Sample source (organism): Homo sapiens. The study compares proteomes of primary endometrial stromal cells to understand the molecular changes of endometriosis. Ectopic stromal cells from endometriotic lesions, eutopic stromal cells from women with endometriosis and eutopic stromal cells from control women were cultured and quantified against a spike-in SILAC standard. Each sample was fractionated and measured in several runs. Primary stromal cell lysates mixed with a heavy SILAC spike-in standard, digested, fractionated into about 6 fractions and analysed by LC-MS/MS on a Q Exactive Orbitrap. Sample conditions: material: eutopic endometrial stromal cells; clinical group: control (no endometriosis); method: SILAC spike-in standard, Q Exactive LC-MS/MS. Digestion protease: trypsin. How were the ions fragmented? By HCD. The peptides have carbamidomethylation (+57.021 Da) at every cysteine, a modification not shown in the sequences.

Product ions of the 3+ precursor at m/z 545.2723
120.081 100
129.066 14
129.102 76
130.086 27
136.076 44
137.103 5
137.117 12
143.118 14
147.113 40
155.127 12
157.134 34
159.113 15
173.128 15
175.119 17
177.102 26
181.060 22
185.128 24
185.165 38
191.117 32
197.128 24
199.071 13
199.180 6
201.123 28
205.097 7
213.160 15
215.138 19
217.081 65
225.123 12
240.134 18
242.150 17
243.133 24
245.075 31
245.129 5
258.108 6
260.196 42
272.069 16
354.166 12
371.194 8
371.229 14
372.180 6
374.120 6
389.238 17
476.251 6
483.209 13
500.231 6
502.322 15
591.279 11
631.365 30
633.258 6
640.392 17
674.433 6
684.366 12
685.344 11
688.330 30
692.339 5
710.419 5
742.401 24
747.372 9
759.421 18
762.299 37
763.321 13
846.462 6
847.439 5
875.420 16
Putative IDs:
1. DEEKMELQEIQ(+0.98)LK (prob. 50%)
2. DEEKMEIQEIQ(+0.98)LK (prob. 50%)
Observed mass: 1632.795 Da
Fragment matches under the best match: 129.102 y1-H2O; 130.086 y1-NH3; 147.113 y1; 217.081 a2; 245.075 b2; 260.196 y2; 371.194 int. ELQ; 371.229 y3-H2O; 374.120 b3; 389.238 y3; 500.231 int. ELQE; 502.322 y4; 631.365 y5; 633.258 b5; 742.401 y6-NH3; 759.421 y6; 762.299 b6